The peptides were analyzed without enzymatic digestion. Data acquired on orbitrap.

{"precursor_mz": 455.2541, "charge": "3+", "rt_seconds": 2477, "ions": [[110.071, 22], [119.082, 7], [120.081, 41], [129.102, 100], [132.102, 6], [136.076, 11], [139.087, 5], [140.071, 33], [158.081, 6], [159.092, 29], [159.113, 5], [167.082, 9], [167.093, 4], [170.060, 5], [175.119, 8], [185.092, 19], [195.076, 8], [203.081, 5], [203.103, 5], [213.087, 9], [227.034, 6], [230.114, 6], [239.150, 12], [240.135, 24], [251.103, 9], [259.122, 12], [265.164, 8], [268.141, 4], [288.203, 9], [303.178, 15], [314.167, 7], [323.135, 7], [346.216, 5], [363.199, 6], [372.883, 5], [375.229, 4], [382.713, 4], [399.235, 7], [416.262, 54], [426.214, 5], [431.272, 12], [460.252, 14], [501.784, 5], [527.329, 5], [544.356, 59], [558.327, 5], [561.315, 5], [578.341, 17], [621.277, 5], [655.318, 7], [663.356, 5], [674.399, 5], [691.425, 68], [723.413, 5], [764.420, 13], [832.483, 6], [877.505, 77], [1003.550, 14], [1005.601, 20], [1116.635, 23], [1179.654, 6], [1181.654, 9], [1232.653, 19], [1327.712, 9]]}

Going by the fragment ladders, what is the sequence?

Precursor m/z = 455.2541, charge = 3+, neutral mass = 1362.740 Da.

y-ion ladder, read starting at the C-terminus, from H2O plus a proton (19.018):
y1 132.102: +113.084 = L/I
y2 288.203: +156.101 = R
y3 416.262: +128.059 = Q
y4 544.356: +128.094 = K
y5 691.425: +147.069 = F
y6 877.505: +186.080 = W
y7 1005.601: +128.096 = K
Going from the last y ion to the whole peptide (MH+): 358.15 = a stretch that the mass alone does not identify

Together the steps give [358.15]KWFKQRL, with each open stretch written as its mass. Mass does not tell L from I, so L stands for either.

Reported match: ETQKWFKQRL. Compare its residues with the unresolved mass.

ETQ accounts for the 358.15 gap (calc. 358.149).
Its calculated mass is 1362.741 Da, and the precursor gives 1362.740.

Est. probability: 99%
Peak annotations:
- y6, 877.505
- y5, 691.425
- y4, 544.356
- y3, 416.262
- imm(F), 120.081
- imm(W), 159.092
- y8-NH3, 1116.635
- y7, 1005.601
- b9, 1232.653
- y2, 288.203
- b2-H2O, 213.087
- b5-H2O, 655.318
- y3-NH3, 399.235
- y1, 132.102
- internal TQ, 230.114
- y5^2, 346.216
- y4-NH3, 527.329
- a2, 203.103
- y5-NH3, 674.399